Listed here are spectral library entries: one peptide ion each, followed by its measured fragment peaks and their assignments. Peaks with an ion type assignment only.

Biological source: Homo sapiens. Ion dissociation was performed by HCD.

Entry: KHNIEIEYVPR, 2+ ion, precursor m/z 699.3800
110.072	46 "imm. H"
136.076	10 "imm. Y"
175.119	31 "y1"
252.110	33 "int HN"
255.145	13 "y2-NH3"
272.173	18 "y2"
365.194	8 "int HNI"
534.304	19 "y4"
663.354	16 "y5"
776.432	18 "y6"
905.473	37 "y7"
1018.555	57 "y8"
1115.578	13 "y9-NH3"
1132.602	100 "y9"
Estimated confidence: 99%

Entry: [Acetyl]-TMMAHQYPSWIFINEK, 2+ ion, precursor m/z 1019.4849
104.053	25 "imm. M"
110.072	68 "imm. H"
120.081	44 "imm. F"
129.103	33 "y1-H2O"
130.087	19 "y1-NH3"
136.076	31 "imm. Y"
147.113	39 "y1"
159.092	52 "imm. W"
244.093	17 "int NE"
257.096	50 "b2-H2O"
258.145	27 "y2-H2O"
266.125	25 "int HQ"
275.106	33 "b2"
276.155	26 "y2"
373.172	34 "y3-NH3"
390.199	94 "y3"
406.147	58 "b3"
477.184	27 "b4"
503.283	50 "y4"
586.247	21 "a5"
614.243	58 "b5"
650.351	78 "y5"
742.301	100 "b6"
763.436	19 "y6"
781.394	22 "y12²⁺"
905.365	100 "b7"
1089.449	18 "b9"
1133.608	78 "y9"
1275.530	26 "b10"
1296.660	53 "y10"
1388.611	25 "b11"
1535.683	19 "b12"
Estimated confidence: 99%

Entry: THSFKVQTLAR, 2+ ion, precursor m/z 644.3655
110.072	26 "imm. H"
120.081	68 "imm. F"
175.120	58 "y1"
221.103	8 "b2-H2O"
239.116	100 "b2"
308.138	15 "b3-H2O"
588.351	14 "y5"
687.421	61 "y6"
815.518	21 "y7"
962.583	60 "y8"
1049.612	90 "y9"
Estimated confidence: 99%